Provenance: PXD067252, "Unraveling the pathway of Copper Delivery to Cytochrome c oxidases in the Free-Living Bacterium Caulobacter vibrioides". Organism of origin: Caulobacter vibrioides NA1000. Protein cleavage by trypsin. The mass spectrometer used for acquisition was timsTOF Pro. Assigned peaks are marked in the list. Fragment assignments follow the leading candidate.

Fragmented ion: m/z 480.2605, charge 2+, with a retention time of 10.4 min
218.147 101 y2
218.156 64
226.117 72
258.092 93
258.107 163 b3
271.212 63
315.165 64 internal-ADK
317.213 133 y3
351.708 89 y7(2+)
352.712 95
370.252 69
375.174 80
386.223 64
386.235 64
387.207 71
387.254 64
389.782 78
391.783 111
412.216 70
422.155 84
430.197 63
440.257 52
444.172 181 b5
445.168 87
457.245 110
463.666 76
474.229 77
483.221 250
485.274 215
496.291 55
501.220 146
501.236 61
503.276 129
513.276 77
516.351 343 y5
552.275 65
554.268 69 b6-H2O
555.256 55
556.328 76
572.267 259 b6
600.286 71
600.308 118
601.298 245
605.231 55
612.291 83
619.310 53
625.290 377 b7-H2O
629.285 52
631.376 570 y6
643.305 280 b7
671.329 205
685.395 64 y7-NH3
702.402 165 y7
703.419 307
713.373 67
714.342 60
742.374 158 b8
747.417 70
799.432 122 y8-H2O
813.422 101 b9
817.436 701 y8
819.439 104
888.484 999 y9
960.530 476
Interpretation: AADADKAVAK [very strong]
Modifications: none
Error: -2.0 ppm
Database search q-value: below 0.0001
Taxon: Caulobacter vibrioides
Order not shown by the fragments: none